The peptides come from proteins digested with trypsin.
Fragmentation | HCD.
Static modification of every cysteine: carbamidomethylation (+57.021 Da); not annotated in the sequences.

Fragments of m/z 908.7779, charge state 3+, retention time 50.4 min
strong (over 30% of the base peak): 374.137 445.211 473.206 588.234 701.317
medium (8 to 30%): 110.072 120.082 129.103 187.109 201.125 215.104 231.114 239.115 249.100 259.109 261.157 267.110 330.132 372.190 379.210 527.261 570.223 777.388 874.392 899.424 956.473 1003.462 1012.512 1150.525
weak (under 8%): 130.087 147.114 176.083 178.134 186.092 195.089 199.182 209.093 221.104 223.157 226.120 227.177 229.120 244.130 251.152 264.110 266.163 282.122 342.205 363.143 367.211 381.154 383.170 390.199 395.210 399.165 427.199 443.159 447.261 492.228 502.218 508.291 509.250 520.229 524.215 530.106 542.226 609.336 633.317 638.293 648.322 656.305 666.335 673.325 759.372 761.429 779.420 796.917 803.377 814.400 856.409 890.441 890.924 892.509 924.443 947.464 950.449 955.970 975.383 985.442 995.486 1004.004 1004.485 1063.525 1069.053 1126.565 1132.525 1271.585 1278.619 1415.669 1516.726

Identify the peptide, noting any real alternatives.
[-17.0265]-QFDVDILISGHTHKFEAFEHENK (prob. 0.99)

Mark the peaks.
147.114: y1 | 261.157: y2 | 390.199: y3 | 527.261: y4 | 656.305: y5 | 803.377: y6 | 1003.462: y8 | 1150.525: y9 | 1278.619: y10 | 1415.669: y11 | 1516.726: y12 | 899.424: y15^2 | 955.970: y16^2 | 1012.512: y17^2 | 1069.053: y18^2 | 1126.565: y19^2 | 259.109: b2 | 374.137: b3 | 473.206: b4 | 588.234: b5 | 701.317: b6 | 814.400: b7 | 129.103: y1-H2O | 130.087: y1-NH3 | 244.130: y2-NH3 | 372.190: y3-H2O | 509.250: y4-H2O | 638.293: y5-H2O | 856.409: y7-H2O | 985.442: y8-H2O | 1004.004: y17-NH3^2 | 570.223: b5-H2O | 231.114: a2 | 445.211: a4 | 673.325: a6 | 187.109: int DV-CO | 195.089: int GH | 199.182: int IL-CO | 201.125: int IS | 215.104: int DV | 221.104: int HT-H2O | 227.177: int IL | 229.120: int DI | 239.115: int HT | 249.100: int EH-H2O | 264.110: int SGH-H2O | 266.163: int HK | 267.110: int EH | 282.122: int SGH | 330.132: int DVD | 342.205: int DIL | 363.143: int HEN-H2O | 367.211: int THK | 381.154: int HEN | 383.170: int SGHT | 110.072: imm(H) | 120.082: imm(F) | 956.473: y16^2+i

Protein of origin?
Vacuolar protein sorting-associated protein 29 (VPS29, Q9UBQ0), residues 105 to 127.

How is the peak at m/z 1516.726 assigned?
The peak at m/z 1516.726 belongs to y12, i.e. the last 12 residues (THKFEAFEHENK), charge 1+.

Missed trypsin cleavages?
It contains 1, located after K14.